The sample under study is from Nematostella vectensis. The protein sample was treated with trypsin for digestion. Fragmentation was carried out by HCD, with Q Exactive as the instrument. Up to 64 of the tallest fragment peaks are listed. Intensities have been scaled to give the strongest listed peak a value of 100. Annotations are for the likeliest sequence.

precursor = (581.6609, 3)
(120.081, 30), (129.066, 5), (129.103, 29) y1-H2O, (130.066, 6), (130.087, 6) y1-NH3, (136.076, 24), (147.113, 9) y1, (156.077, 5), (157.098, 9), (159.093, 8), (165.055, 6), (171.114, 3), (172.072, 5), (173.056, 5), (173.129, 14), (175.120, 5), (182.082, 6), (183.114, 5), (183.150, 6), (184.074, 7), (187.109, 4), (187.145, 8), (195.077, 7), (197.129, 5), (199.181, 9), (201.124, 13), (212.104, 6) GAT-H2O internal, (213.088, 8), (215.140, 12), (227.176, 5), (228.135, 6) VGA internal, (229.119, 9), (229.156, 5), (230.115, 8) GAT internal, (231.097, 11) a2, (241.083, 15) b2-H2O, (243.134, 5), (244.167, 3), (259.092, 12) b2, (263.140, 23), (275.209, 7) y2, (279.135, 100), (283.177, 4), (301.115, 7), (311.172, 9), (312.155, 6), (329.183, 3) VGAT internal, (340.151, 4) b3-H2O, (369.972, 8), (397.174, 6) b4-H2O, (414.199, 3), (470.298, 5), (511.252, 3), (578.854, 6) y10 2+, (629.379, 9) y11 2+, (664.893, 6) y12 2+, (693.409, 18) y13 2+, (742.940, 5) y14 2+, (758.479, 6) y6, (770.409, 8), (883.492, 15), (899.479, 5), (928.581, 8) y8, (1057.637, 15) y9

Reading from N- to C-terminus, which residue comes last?
Lysine (K).

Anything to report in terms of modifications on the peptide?
No modification to report.

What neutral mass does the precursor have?
Take the m/z, subtract 1.00728, multiply what remains by 3, and you get 1741.961 Da.

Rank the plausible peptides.
1. EEVGATVEAVQELIKK	99%

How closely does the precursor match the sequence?
The calculated m/z comes out at 581.6560, for an error of +8.4 ppm.

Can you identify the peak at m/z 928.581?
m/z 928.581 represents y8, namely the last 8 residues (AVQELIKK), charge 1+.

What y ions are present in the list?
y1, y2, y6, y8, y9, y10, y11, y12, y13 and y14.